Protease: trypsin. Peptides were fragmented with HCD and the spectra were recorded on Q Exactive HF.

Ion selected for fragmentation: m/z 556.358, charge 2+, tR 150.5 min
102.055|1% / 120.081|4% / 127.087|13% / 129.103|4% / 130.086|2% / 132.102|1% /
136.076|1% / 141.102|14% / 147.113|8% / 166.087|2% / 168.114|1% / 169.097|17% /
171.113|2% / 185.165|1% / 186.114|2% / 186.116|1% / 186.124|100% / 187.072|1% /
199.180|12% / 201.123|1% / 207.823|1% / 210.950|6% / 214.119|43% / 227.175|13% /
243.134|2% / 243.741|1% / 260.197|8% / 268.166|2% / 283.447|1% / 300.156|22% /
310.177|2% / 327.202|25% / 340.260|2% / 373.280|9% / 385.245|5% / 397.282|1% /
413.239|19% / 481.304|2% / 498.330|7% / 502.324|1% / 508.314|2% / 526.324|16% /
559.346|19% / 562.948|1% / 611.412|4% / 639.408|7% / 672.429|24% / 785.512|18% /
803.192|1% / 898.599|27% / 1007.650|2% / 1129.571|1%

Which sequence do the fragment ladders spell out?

The precursor appears at m/z 556.358 with charge 2+; its neutral mass is 1110.701 Da.

Reading the y ions from the C-terminus, with water plus a proton (19.018) as the start:
y1 147.113: +128.095 = K
y2 260.197: +113.084 = L/I
y3 373.280: +113.083 = L/I
y4 502.324: +129.044 = E
y5 559.346: +57.022 = G
y6 672.429: +113.083 = L/I
y7 785.512: +113.083 = L/I
y8 898.599: +113.087 = L/I
From the last y ion to the whole peptide (MH+): 213.11 = a gap, perhaps G + R, or N + V

b ladder as read from the N-terminus, with a proton (1.007) as the base:
b2 214.119: +213.112 = a gap, perhaps G + R, or N + V
b3 327.202: +113.083 = L/I

These singly charged ions give only part of the sequence: {213.112}LLLGELLK. L stands for leucine or isoleucine, which have the same mass.

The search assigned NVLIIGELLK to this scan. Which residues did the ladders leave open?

213.112: NV, 213.111 by calculation
The peptide's calculated mass is 1110.701 Da.

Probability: 0.99
Fragment ions: y(1) 147.113; y(2) 260.197; y(3) 373.280; y(4) 502.324; y(5) 559.346; y(6) 672.429; y(7) 785.512; y(8) 898.599; b(2) 214.119; b(3) 327.202; y(1)-H2O 129.103; y(1)-NH3 130.086; b(3)-NH3 310.177; a(2) 186.124; IG internal 171.113; GE internal 187.072; LI-CO internal 199.180; LI internal 227.175; EL internal 243.134; IGE internal 300.156; LII internal 340.260; LIIG internal 397.282; IIGE internal 413.239; immonium E 102.055